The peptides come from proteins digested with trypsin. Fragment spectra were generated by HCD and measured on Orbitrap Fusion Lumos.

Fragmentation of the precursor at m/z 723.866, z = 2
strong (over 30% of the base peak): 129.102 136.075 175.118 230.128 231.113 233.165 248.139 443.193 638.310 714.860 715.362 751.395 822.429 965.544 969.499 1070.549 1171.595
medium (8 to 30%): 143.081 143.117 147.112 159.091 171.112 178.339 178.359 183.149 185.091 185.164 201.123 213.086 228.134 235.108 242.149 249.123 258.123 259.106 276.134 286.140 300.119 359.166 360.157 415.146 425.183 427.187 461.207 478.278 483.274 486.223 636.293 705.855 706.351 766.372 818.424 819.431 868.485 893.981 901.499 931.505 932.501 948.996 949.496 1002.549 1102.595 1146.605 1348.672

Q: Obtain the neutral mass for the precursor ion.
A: By the relation M = (m/z − 1.00728) × 2, M is 1445.717 Da.

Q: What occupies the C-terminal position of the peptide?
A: Arginine, i.e. R.

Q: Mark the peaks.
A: 175.118 = y1; 478.278 = y4; 638.310 = y5; 751.395 = y6; 822.429 = y7; 969.499 = y8; 1070.549 = y9; 1171.595 = y10; 276.134 = b2; 258.123 = b2-H2O; 259.106 = b2-NH3; 360.157 = b3-NH3; 461.207 = b4-NH3; 248.139 = a2; 714.860 = p-H2O^2+; 231.113 = internal-FT-H2O; 249.123 = internal-FT; 715.362 = p-H2O^2+ iso1

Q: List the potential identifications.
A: QFTTFALC(cam)GFVR
ID confidence: 0.99

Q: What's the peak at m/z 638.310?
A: You are looking at y5 at m/z 638.310, which corresponds to the last 5 residues (CGFVR), charge 1+.

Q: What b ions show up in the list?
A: b2.